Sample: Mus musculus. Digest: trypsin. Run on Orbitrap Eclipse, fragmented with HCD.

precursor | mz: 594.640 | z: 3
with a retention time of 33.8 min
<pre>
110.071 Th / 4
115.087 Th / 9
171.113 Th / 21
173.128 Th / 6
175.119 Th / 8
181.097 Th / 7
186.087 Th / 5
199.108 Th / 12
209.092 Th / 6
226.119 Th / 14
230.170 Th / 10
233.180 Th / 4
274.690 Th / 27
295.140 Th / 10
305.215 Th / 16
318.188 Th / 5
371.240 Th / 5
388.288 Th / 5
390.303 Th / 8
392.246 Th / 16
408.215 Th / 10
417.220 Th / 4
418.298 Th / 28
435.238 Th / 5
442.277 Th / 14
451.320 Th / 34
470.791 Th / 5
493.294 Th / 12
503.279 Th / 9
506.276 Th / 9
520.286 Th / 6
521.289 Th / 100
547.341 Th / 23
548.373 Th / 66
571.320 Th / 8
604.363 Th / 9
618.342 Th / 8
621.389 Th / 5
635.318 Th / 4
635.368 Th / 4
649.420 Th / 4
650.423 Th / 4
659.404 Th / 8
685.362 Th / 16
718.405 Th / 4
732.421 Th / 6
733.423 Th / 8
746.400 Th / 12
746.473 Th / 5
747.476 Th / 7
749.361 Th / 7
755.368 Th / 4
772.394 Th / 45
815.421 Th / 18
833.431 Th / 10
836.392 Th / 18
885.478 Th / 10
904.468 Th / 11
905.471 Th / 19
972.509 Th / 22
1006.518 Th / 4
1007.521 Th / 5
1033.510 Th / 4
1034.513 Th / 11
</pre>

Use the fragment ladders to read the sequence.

Precursor m/z 594.640, charge 3+, neutral mass 1780.898 Da.

y series, C-terminal residue first, counted from water plus a proton (19.018):
y1 175.119: +156.101 = R
y3 435.238: +260.119 = a gap that may be L/I + M(+15.99), or P + Y (this step gives no order)
y4 506.276: +71.038 = A
y5 635.318: +129.042 = E
y6 749.361: +114.043 = N
y7 836.392: +87.031 = S
End of the y ladder to MH+: 945.51 = a gap that this step does not resolve

In the b series, reading runs from the N-terminus and begins at a proton (1.007):
b1 392.246: +391.239 = S with the terminal +304.21
b2 521.289: +129.043 = E
b3 618.342: +97.053 = P
b4 746.400: +128.058 = Q
b5 833.431: +87.031 = S

Across the two ladders, b 833.431 to the complement of y 836.392: 113.09 = L/I

Combined: [TMTpro]-SEPQSLSNEA<gap 260.119>R. These steps give only the mass of each gap. I and L are not distinguished.

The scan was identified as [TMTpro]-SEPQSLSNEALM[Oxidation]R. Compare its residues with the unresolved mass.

- LM[Oxidation]: calculated 260.119, observed 260.119
Total: 1780.895 Da calculated, 1780.898 Da from the precursor.

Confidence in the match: 99%
Fragment ions:
175.12,y1
305.22,tag ion
371.24,y3-CH4SO
392.25,b1
435.24,y3
442.28,y4-CH4SO
493.29,a2
503.28,b2-H2O
506.28,y4
521.29,b2
571.32,y5-CH4SO
618.34,b3
635.32,y5
685.36,y6-CH4SO
718.41,a4
746.40,b4
749.36,y6
772.39,y7-CH4SO
815.42,b5-H2O
833.43,b5
836.39,y7
885.48,y8-CH4SO
972.51,y9-CH4SO